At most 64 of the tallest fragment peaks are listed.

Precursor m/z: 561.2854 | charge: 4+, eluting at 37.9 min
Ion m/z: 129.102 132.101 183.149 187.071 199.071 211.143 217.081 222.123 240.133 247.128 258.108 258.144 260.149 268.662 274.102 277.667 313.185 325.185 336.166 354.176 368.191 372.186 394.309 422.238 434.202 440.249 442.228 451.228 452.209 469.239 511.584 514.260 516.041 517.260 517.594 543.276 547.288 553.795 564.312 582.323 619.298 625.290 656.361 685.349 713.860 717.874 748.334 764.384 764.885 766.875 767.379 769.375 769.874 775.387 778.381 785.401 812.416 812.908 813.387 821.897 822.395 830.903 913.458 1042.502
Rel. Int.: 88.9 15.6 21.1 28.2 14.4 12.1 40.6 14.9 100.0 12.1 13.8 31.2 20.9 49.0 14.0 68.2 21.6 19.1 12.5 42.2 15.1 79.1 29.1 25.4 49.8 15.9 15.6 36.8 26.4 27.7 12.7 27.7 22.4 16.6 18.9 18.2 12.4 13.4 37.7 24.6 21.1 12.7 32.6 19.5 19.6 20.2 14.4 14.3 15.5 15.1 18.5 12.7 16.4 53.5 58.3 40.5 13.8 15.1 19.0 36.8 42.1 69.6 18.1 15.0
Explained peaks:
y6: 619.298
y15²⁺: 830.903
b2 +EK: 258.144
b3 +N: 372.186
b4 +P: 469.239
b5 +L: 582.323
b14²⁺: 812.416
y2-H2O: 217.081
y3-H2O: 274.102
y15-H2O²⁺: 821.897
y15-NH3²⁺: 822.395
b2-H2O: 240.133
b3-H2O: 354.176
b4-H2O: 451.228
b4-NH3: 452.209
b5-H2O: 564.312
b10-H2O²⁺: 553.795
internal-AGE: 258.108
internal-PSK: 313.185
internal-NPL: 325.185
internal-NPLP: 422.238
internal-PSKE: 442.228
internal-QEKQ: 514.260
internal-PSKET: 543.276
internal-PSKETI: 656.361
Match: EKNPLPSKETIEQEKQAGES - 90%
Modified residues: none | Theoretical neutral mass: 2241.1125 Da | Share of listed intensity explained: 47% | Backbone bonds with an ion: 5 of 19 | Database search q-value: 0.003 | Protein: Thymosin beta-4 (TMSB4X, P62328) | Neutral mass: 2241.112 Da

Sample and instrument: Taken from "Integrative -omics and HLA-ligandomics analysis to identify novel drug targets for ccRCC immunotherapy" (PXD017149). Organism of origin: Homo sapiens. Conditions of this sample: material: tumor tissue; clinical group: clear cell renal cell carcinoma; extract: HLA class II peptides (Tü39 and L243 immunoprecipitation). Measurement was carried out with no protease digestion. Recorded with HCD fragmentation (instrument: LTQ Orbitrap).